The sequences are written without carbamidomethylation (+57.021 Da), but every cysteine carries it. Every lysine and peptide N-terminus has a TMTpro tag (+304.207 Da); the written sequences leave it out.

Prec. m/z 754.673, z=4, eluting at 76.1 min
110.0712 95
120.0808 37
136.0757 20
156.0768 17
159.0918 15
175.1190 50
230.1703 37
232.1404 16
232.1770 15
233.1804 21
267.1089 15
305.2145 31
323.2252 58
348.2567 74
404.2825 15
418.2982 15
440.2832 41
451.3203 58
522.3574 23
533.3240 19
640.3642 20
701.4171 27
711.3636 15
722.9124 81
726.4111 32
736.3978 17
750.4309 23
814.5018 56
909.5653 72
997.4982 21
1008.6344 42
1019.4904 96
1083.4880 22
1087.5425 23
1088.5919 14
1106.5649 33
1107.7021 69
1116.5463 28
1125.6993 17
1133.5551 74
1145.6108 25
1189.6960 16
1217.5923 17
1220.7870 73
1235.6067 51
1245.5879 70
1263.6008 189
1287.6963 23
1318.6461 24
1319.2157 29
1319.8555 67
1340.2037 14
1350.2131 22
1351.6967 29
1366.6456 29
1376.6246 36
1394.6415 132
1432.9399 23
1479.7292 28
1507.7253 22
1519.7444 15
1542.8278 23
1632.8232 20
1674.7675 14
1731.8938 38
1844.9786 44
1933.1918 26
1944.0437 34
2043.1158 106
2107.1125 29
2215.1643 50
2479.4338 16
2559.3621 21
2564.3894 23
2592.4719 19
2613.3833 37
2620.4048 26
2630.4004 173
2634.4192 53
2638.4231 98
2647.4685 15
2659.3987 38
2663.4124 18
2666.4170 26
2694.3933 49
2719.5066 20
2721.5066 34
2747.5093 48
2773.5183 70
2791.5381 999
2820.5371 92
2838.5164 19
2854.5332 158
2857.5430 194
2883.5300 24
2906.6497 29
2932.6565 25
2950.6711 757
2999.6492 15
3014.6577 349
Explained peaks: 175.12 y1, 1083.49 y10, 2107.11 y19, 909.57 b3, 1008.63 b4, 1107.70 b5, 1220.79 b6, 1319.86 b7, 1432.94 b8, 1933.19 b12, 1189.70 b17^2, 2479.43 b18, 1019.49 y10-CH4SO, 1519.74 y14-CH4SO, 1632.82 y15-CH4SO, 1731.89 y16-CH4SO, 1844.98 y17-CH4SO, 1944.04 y18-CH4SO, 2043.12 y19-CH4SO, 2215.16 y21-CH4SO, 120.08 imm(F), 159.09 imm(W), 305.21 whole tag
Interpretation: KGDVVIVLTGWRPGSGFTNTM[Oxidation]R, probability 0.90
Formula: C122[13C]14H221N33[15N]4O37S
Intensity explained: 16%
Bonds covered: 10 of 21
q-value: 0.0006
Residues whose order the peaks leave open: K1-D3, T9-R12, P13-F17, N19-M21

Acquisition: Species of origin: Rattus norvegicus. Sample conditions: material: hippocampus; time: aged (70 weeks old at start); tmt mix: ethanol gavage and water gavage rats; fraction: 2. Digestion of the proteins employed trypsin. The peptides were measured on Q Exactive HF.